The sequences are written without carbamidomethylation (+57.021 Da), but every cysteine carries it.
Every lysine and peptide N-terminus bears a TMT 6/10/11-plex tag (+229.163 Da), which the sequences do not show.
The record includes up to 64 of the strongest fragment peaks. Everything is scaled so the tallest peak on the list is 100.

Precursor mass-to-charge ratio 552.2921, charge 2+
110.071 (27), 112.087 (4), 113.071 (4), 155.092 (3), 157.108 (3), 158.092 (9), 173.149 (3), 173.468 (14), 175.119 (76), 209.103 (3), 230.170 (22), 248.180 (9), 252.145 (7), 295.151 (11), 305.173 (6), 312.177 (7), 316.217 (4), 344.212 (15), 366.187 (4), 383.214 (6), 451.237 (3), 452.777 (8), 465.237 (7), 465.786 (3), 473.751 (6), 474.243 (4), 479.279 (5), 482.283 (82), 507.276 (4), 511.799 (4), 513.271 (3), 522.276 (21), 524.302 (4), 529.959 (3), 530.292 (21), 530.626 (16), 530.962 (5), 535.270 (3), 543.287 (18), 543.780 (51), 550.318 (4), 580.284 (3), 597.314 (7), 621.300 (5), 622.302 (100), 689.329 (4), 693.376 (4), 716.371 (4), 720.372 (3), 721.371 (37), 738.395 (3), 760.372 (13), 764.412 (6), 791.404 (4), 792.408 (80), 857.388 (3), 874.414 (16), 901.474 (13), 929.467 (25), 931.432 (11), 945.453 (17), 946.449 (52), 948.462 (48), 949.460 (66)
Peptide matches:
* NYDVAHR (0.99)
Formula: C45[13C]4H75N14[15N]O14 | Calculated monoisotopic mass: 1102.5722 Da | Error: -2.4 ppm | Matched intensity: 62% | Backbone bonds with an ion: 6 of 6 | From protein: Protein transport protein SEC31 (CTHT_0002660, G0RZE3) | Residues: 1198-1204 | Taxon: Chaetomium thermophilum | Order not fixed by the main ion series: none
Identified fragments: 622.302: b3, 482.283: y4, 792.408: b5, 175.119: y1, 543.780: prec-NH3++, 721.371: b4, 110.071: imm(H), 929.467: b6, 230.170: intact tag, 543.287: prec-H2O++, 344.212: b1, 760.372: y6, 901.474: a6, 295.151: y2-NH3, 158.092: y1-NH3, 465.237: b6++, 597.314: y5, 312.177: y2, 383.214: y3, 764.412: a5, 479.279: a2, 507.276: b2, 112.087: imm(R-NH3), 366.187: y3-NH3, 693.376: a4, 316.217: a1, 157.108: y1-H2O, 209.103: int. AH, 580.284: y5-NH3

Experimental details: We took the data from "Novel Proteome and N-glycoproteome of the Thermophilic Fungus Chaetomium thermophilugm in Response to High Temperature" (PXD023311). The biological source of the sample is Thermochaetoides thermophila. Sample conditions: strain: CGMCC 3.17990; material: mycelium; medium: CCM medium; time: 3 days growth; temperature: 30, 50 and 55 °C mixed in one TMT set; fraction: 13. Proteolytic enzyme: trypsin. Instrument = Q Exactive Plus; fragmentation = HCD.